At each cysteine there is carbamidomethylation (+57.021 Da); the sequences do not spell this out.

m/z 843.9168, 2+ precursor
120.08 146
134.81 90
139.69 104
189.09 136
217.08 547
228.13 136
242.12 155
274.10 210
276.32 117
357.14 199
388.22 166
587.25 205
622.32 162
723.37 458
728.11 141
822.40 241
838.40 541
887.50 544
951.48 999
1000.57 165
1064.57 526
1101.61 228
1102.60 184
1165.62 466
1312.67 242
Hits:
* SEGTFTIIDTGIGM(+15.99)TK (prob. 0.99)
Chemical formula: C72H119N17O27S
Monoisotopic mass: 1685.8182 Da
Precursor mass error: +0.5 ppm
Matched intensity: 75%
Bonds covered: 9 of 15
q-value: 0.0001
Organism: Trichoplusia ni
Neutral mass: 1685.819 Da
Residues the ladder does not order: S1-E2, G11-K16
What each peak is:
120.08 146 immonium F
134.81 90 none
139.69 104 none
189.09 136 a2
217.08 547 b2
228.13 136 internal-GIG
242.12 155 none
274.10 210 b3
276.32 117 none
357.14 199 b4-H2O
388.22 166 y4-CH4SO
587.25 205 none
622.32 162 y6
723.37 458 y7
728.11 141 none
822.40 241 none
838.40 541 y8
887.50 544 none
951.48 999 y9
1000.57 165 y10-CH4SO
1064.57 526 y10
1101.61 228 y11-CH4SO
1102.60 184 none
1165.62 466 y11
1312.67 242 y12

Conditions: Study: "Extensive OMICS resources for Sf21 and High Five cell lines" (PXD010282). Species in the dataset: Spodoptera frugiperda and Trichoplusia ni. The proteins underwent trypsin digestion. Fragment m/z values are singly charged equivalents where a charge could be assigned, and as recorded otherwise.